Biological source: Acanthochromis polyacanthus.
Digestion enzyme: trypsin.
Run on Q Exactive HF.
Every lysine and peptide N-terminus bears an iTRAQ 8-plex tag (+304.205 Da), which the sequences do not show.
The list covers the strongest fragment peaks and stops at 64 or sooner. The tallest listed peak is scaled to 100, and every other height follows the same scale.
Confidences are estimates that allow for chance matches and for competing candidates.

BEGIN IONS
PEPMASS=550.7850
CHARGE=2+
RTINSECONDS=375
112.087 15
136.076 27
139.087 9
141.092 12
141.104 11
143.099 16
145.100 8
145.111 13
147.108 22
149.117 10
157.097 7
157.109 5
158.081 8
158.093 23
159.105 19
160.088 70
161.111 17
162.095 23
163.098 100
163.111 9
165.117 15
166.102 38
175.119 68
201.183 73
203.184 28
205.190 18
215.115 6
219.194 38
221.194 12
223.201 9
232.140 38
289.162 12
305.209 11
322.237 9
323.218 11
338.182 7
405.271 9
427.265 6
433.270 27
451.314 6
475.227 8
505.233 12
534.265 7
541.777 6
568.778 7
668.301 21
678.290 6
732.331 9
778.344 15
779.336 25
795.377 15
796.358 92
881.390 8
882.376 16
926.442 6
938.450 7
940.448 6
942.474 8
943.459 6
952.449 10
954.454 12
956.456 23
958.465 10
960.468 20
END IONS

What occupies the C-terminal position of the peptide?
That is arginine (R).

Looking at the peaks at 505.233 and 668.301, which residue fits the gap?
Subtraction gives 163.068, which matches the residue mass of tyrosine (Y) (163.063).

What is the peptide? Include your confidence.
QYGSEGR
Certainty: almost certain

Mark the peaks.
  112.087 imm R-NH3
  136.076 imm Y
  157.109 y1-H2O
  158.093 y1-NH3
  175.119 y1
  215.115 y2-NH3
  232.140 y2
  405.271 a1
  433.270 b1
  505.233 y5
  541.777 precursor-H2O^2+
  668.301 y6
  926.442 b6